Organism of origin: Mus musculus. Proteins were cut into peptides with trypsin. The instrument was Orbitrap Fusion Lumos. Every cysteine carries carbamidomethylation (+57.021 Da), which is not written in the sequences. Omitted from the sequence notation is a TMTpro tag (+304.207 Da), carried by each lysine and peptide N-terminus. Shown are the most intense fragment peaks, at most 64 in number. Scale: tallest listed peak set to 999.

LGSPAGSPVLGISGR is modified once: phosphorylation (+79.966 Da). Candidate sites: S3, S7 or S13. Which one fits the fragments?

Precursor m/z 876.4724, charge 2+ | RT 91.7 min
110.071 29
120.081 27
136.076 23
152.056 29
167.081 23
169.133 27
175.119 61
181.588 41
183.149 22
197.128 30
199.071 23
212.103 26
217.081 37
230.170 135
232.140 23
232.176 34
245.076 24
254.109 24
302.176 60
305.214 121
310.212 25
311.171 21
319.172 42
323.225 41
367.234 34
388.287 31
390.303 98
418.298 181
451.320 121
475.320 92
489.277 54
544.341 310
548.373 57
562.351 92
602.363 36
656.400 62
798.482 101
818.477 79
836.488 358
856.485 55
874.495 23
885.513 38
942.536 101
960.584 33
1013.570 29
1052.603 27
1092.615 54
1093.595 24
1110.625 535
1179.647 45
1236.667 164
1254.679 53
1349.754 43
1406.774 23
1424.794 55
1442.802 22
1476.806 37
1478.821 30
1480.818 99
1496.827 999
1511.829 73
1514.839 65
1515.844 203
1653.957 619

The site turns out to be S3: LGS[Phospho]PAGSPVLGISGR. It is S3, and not S7, that fits y9 at 885.513, y10 at 942.536 and y12 at 1110.625. For y8 at 798.482, y10 at 942.536 and y12 at 1110.625, S3 gives a match and placement on S13 gives none.

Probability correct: 99%
Explained peaks: 175.119 [y1], 232.140 [y2], 305.214 [whole tag], 310.212 [int. PVL], 319.172 [y3], 367.234 [int. PVLG], 390.303 [a1], 418.298 [b1], 475.320 [b2], 489.277 [y5], 544.341 [b3-H3PO4], 602.363 [y6], 798.482 [y8], 856.485 [b7-H3PO4], 885.513 [y9], 942.536 [y10], 1013.570 [y11], 1052.603 [b9-H3PO4], 1092.615 [y12-H2O], 1093.595 [y12-NH3], 1110.625 [y12], 1179.647 [y13-H3PO4], 1236.667 [y14-H3PO4]